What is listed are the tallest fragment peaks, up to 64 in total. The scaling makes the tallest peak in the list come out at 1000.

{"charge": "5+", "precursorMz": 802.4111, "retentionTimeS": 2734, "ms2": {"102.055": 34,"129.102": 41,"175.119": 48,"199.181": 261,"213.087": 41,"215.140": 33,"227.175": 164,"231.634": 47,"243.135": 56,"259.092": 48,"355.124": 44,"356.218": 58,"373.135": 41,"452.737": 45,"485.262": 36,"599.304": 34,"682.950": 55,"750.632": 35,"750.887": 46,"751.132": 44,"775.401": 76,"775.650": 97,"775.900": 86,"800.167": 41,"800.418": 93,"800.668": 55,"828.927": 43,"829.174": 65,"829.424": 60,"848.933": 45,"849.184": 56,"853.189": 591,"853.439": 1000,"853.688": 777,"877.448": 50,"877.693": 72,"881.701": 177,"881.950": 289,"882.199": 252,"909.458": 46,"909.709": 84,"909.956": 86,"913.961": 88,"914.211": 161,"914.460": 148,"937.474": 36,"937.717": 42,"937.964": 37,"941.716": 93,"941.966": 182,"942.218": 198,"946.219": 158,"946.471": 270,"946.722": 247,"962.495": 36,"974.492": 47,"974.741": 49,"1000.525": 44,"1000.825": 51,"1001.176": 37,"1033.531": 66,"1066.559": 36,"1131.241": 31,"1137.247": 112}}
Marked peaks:
* 175.119 = y1 +R
* 231.634 = y3++ +MR
* 452.737 = y7++
* 1033.531 = y25+++
* 1066.559 = y26+++ +V
* 1137.247 = y28+++ +PD
* 227.175 = b2 +IL
* 356.218 = b3 +E
* 485.262 = b4 +E
* 599.304 = b5 +N
* 199.181 = a2
* 102.055 = imm E
Likeliest peptide: ILEENPDVVDEEELRSLLQPTRLYHDVVEDMRR, 90%
Modifications: none; Precursor error: +3.3 ppm; Matched intensity: 12%; Cleavages seen: 9 of 32; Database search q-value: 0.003; From protein: Phosphoribosylformylglycinamidine cyclo-ligase (Amuc_0457, B2UNI3); Organism: Akkermansia muciniphila; Neutral mass: 4007.019 Da; Order taken from the database: P6-D7, V9-D26, V27-D30, M31-R32

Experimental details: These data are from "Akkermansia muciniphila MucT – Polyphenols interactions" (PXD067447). Sampled organism(s): Akkermansia muciniphila ATCC BAA-835. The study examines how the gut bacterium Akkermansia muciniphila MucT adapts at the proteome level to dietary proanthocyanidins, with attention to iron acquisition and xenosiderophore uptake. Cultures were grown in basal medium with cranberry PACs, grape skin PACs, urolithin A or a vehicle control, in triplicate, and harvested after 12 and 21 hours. Recorded for this sample: strain: MucT (ATCC BAA-835); material: cells; medium: basal medium; treatment: vehicle control; time: 21 h. The protease used was trypsin. Run on Orbitrap Exploris 480, fragmented with HCD.